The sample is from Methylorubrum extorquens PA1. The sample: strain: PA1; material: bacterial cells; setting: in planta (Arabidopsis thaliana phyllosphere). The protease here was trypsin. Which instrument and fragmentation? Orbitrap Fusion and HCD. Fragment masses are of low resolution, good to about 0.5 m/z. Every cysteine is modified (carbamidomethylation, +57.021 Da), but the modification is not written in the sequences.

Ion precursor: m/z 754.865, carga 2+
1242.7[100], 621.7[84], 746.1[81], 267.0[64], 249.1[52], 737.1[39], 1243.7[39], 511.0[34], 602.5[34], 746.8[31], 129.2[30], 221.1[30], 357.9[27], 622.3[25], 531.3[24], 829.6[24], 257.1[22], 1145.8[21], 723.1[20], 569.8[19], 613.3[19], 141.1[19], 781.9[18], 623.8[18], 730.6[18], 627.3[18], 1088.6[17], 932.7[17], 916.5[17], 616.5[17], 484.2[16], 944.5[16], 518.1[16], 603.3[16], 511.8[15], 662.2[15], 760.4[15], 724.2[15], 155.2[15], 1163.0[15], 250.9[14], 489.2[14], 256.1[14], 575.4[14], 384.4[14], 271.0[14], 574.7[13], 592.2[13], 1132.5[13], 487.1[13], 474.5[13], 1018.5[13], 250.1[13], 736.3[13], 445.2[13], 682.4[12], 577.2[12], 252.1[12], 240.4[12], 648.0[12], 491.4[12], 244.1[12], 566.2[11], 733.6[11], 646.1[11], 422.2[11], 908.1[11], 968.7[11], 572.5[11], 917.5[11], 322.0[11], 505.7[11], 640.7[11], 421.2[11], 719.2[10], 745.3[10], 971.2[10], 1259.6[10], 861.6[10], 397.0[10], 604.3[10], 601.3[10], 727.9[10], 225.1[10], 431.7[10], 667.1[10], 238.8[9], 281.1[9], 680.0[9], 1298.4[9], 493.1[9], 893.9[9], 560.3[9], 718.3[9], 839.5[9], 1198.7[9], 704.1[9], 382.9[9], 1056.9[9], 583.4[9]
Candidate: EHPGTAWQAPTSRA [confident, 99%]
Formula: C65H97N21O21
Monoisotopic mass: 1507.7168 Da
Cleavages seen: 7 of 13
Observed mass: 1507.715 Da
Order not shown by the fragments: E1-H2, T5-A6, P10-A14
Peaks accounted for:
y12 1242.7
precursor-H2O 2+ 746.1
b2 267.0
b2-H2O 249.1
y12 isotope 1243.7
y6 602.5
precursor-NH3 2+ 746.8
y5 531.3
y11 1145.8
y7 730.6
y10 1088.6
y8 916.5
y6 isotope 603.3
b6-H2O 575.4
y8 isotope 917.5
b4 421.2